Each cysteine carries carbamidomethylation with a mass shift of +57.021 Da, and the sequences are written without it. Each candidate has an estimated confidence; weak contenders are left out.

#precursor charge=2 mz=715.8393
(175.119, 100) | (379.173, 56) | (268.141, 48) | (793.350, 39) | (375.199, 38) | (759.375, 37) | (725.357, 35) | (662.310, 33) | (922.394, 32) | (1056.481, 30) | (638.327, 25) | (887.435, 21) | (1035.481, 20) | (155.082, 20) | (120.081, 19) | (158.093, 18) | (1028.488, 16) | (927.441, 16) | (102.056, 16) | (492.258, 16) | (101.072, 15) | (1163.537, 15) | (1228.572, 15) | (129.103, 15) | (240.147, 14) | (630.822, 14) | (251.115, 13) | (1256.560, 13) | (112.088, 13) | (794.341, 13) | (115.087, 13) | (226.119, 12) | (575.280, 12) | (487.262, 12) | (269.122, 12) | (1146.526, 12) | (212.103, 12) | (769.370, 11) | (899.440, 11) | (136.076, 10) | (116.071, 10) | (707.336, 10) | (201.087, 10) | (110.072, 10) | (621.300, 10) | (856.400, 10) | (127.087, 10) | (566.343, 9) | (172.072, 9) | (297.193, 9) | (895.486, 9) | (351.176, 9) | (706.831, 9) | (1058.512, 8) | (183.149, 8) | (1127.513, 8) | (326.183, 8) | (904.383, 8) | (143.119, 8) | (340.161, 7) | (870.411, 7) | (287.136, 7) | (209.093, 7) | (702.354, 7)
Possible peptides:
1) [Gln->pyro-Glu]-QRQLEMSAEAER | 99%
Modifications: cyclisation to pyroglutamate on the N-terminus
Formula: C57H95N19O22S
Precursor error: +1.4 ppm
Protein: Plectin (PLEC, Q15149)
Residues: 2510-2521
Protein's organism: Homo sapiens
Fragment ions: {"101.072": "imm(Q)", "102.056": "imm(E)", "112.088": "imm(R-17)", "158.093": "y1-17", "175.119": "y1", "201.087": "int AE", "240.147": "a2", "251.115": "b2-17", "268.141": "b2", "287.136": "y2-17", "375.199": "y3", "379.173": "b3-17", "492.258": "b4-17", "575.280": "y5", "621.300": "b5-17", "638.327": "b5", "662.310": "y6", "706.831": "parent-18(2+)", "707.336": "parent-18(2+) 13C", "769.370": "b6", "793.350": "y7", "856.400": "b7", "899.440": "a8", "904.383": "y8-18", "922.394": "y8", "927.441": "b8", "1028.488": "a9", "1035.481": "y9", "1056.481": "b9", "1127.513": "b10", "1163.537": "y10", "1228.572": "a11", "1256.560": "b11"}

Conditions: The sample material stems from Homo sapiens. Conditions of this sample: material: primary fibroblasts; treatment: untreated control; extract: nuclear protein fraction; method: LC-MS/MS Q Exactive, data-dependent, label-free. Protease for the digest: trypsin. These are HCD spectra.